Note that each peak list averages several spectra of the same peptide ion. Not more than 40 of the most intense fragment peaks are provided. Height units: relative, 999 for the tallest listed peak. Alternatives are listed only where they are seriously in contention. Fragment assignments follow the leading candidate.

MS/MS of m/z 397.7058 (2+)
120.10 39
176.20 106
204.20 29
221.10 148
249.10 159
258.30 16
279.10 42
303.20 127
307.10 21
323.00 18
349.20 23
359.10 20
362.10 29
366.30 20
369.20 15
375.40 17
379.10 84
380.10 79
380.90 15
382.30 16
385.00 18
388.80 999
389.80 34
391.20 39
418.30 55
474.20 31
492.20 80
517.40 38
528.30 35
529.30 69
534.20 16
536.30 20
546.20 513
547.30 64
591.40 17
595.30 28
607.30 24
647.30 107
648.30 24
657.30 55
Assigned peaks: parent-H2O(2+) at 388.80, y5 at 546.20, b2 at 249.10, a2 at 221.10, y3 at 303.20, y6 at 647.30, b4 at 492.20, y5-NH3 at 529.30, y5 isotope at 547.30, y4 at 418.30, y5-H2O at 528.30, b4-H2O at 474.20, y2 at 204.20, b6 at 648.30, a3 at 349.20, b3-H2O at 359.10
Match: FTQDVGK (almost certain)
Elemental formula: C35H55N9O12
Calculated monoisotopic mass: 793.3970 Da
Explained intensity: 75%
Backbone bonds with an ion: 6 of 6
Protein: Fatty acid synthase subunit beta (fas1, Q9UUG0)
Position in protein: 959-965
Taxon: Schizosaccharomyces pombe

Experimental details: The sample was sourced from Schizosaccharomyces pombe. Ion dissociation was performed by CID. Fragments were measured at unit resolution, so match them within 0.5 m/z.